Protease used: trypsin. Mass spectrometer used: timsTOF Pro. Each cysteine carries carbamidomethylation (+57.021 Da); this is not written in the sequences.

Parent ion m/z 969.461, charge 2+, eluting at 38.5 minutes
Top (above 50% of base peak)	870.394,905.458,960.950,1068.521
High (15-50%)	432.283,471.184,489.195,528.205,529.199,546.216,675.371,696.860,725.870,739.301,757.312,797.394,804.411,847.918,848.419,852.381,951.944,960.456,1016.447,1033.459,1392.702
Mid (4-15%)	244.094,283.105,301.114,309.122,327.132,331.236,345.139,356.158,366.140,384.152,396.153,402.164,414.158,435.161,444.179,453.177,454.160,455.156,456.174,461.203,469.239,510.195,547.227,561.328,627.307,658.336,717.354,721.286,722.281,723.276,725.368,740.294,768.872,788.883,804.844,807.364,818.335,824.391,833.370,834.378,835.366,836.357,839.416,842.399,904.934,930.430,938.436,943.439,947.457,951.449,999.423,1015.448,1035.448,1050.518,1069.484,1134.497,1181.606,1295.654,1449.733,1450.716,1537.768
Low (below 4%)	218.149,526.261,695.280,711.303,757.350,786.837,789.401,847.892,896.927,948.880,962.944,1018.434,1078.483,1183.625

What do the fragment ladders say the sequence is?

Precursor at m/z 969.461 and 2+, hence neutral mass 1936.907 Da.

Series: y; read from: C-terminus; start: water plus a proton (19.018):
y2 218.149: +199.131 = possibly A + K (order not shown)
y3 331.236: +113.087 = L/I
y4 432.283: +101.047 = T
y5 561.328: +129.045 = E
y6 675.371: +114.043 = N
y7 804.411: +129.040 = E
y8 905.458: +101.047 = T
y9 1068.521: +163.063 = Y
y10 1181.606: +113.085 = L/I
y11 1295.654: +114.048 = N
y12 1392.702: +97.048 = P
y13 1449.733: +57.031 = G
Last y -> MH+ (whole peptide): 488.18 = a gap, not read here

Start at 1.007 (a proton) and follow the b series from the N-terminus:
b2 244.094: +243.087 = possibly D + Q, or E + N, or G + W (order not shown)
b3 345.139: +101.045 = T
b4 402.164: +57.025 = G
b5 489.195: +87.031 = S
b6 546.216: +57.021 = G
b8 757.312: +211.096 = possibly N + P (order not shown)
b9 870.394: +113.082 = L/I
b10 1033.459: +163.065 = Y
b11 1134.497: +101.038 = T

Partial sequence: [243.087 Da]TGSGPNLYTENETL[199.131 Da]. Leu and Ile weigh the same, so both are written L.

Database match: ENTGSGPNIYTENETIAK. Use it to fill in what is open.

EN accounts for the 243.087 gap (calc. 243.086).
AK accounts for the 199.131 gap (calc. 199.132).
Calculated mass 1936.901 Da; observed 1936.907 Da.

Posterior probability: 0.99
Annotated peaks:
218.15	y2
244.09	b2
327.13	b3-H2O
331.24	y3
345.14	b3
356.16	internal-SGPN
384.15	b4-H2O
402.16	b4
432.28	y4
461.20	a5
471.18	b5-H2O
489.20	b5
526.26	y9-NH3++
528.21	b6-H2O
529.20	b6-NH3
546.22	b6
561.33	y5
658.34	y6-NH3
675.37	y6
696.86	y12++
725.37	y13++
739.30	b8-H2O
740.29	b8-NH3
757.31	b8
768.87	y14++
788.88	y15-NH3++
797.39	y15++
804.41	y7
839.42	y16-NH3++
842.40	a9
847.92	y16++
848.42	y16++ isotope
852.38	b9-H2O
870.39	b9
904.93	y17++
905.46	y8
960.46	precursor-H2O++
960.95	precursor-NH3++
1015.45	b10-H2O
1016.45	b10-NH3
1033.46	b10
1050.52	y9-H2O
1068.52	y9
1134.50	b11
1181.61	y10
1295.65	y11
1392.70	y12
1449.73	y13